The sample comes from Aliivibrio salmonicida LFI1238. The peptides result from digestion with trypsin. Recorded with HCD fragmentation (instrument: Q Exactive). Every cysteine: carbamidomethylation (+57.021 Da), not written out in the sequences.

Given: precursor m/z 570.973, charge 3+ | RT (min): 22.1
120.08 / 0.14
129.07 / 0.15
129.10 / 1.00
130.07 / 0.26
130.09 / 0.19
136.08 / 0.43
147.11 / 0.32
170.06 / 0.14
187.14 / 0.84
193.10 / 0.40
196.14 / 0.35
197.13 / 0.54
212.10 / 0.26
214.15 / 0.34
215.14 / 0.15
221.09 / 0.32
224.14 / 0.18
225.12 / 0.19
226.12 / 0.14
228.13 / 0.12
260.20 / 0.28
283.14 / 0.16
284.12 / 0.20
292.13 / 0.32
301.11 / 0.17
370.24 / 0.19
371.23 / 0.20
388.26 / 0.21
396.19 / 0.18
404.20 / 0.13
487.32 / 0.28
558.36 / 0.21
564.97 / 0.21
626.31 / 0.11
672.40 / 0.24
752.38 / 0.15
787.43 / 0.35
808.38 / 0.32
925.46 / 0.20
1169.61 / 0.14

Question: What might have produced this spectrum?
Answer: QLGDKPADVDNAVQLK (confidence 0.99)

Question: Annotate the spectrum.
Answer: y1-H2O (129.10), y7 (787.43), a2 (214.15), y1 (147.11), b8-NH3 (808.38), y4 (487.32), y2 (260.20), y6 (672.40), y5 (558.36), prec-H2O+++ (564.97), y3 (388.26), internal-PAD (284.12), y3-NH3 (371.23), b2-NH3 (225.12), y3-H2O (370.24), y1-NH3 (130.09), b2-H2O (224.14), b4-H2O (396.19), internal-DNA (301.11), y11 (1169.61), b8-H2O++ (404.20)